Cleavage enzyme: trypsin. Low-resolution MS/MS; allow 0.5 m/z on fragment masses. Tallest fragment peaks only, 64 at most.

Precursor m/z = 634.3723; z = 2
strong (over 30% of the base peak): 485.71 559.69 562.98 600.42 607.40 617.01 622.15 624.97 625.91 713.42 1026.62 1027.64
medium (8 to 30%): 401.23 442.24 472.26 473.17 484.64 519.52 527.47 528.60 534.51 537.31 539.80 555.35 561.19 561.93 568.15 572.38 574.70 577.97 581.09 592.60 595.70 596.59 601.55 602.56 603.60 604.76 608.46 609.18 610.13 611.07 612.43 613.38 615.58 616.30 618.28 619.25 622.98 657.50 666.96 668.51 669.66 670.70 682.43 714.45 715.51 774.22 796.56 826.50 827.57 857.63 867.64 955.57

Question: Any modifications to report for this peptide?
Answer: No modifications to list.

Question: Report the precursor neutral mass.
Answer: Evaluating 2 × (m/z − 1.00728) gives 1266.730 Da.

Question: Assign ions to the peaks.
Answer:
* 401.23 = y(3)
* 442.24 = b(4)
* 472.26 = y(4)
* 555.35 = b(5)
* 577.97 = y(10)^2
* 600.42 = y(5)
* 668.51 = b(6)
* 713.42 = y(6)
* 714.45 = y(6) iso1
* 796.56 = b(7)
* 826.50 = y(7)
* 827.57 = y(7) iso1
* 867.64 = b(8)
* 955.57 = y(8)
* 1026.62 = y(9)
* 1027.64 = y(9) iso1

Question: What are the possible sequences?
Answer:
- LKAEIIQAPER (0.99)